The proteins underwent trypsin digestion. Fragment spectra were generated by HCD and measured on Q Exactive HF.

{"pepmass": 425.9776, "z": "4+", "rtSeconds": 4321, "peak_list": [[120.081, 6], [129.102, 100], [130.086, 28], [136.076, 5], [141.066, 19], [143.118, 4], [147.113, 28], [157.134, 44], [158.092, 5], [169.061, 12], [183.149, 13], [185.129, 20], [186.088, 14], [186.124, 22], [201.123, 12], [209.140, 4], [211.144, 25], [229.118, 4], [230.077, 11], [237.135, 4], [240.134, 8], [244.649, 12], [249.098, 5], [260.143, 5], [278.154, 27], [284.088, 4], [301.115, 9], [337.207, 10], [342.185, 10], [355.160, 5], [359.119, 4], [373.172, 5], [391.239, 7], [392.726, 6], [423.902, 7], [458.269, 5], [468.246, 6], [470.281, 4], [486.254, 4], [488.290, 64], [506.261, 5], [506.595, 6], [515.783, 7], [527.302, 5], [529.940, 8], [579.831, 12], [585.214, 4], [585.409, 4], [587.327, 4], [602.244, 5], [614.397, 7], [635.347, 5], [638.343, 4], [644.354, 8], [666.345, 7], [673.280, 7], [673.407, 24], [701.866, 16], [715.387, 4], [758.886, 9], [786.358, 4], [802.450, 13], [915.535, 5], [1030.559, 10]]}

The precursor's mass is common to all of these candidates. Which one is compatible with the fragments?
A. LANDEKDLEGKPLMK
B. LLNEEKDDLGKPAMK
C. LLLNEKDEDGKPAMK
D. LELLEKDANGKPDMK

Pick A, LANDEKDLEGKPLMK. Totals of matched b and y ions: 21 for A, 3 for B, 3 for C and 3 for D.

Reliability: confident, 99%
Peaks accounted for: y1-H2O at 129.102, y1-NH3 at 130.086, y1 at 147.113, a2 at 157.134, AN-CO internal at 158.092, PL-CO internal at 183.149, b2 at 185.129, AN internal at 186.088, GK internal at 186.124, DL-CO internal at 201.123, PL internal at 211.144, DL internal at 229.118, ND internal at 230.077, y4 2+ at 244.649, y2-H2O at 260.143, y2 at 278.154, AND internal at 301.115, y6 2+ at 337.207, PLM internal at 342.185, DEK-H2O internal at 355.160, NDE internal at 359.119, DEK internal at 373.172, y3 at 391.239, y7-H2O 2+ at 392.726, y8 2+ at 458.269, y12 3+ at 468.246, y4-H2O at 470.281, EKDL internal at 486.254, y4 at 488.290, y13 3+ at 506.261, y13 3+ isotope at 506.595, y9 2+ at 515.783, y14 3+ at 529.940, y10 2+ at 579.831, y11-H2O 2+ at 635.347, y11 2+ at 644.354, y6 at 673.407, y12 2+ at 701.866, y13 2+ at 758.886, b7 at 786.358, y7 at 802.450, y8 at 915.535, y9 at 1030.559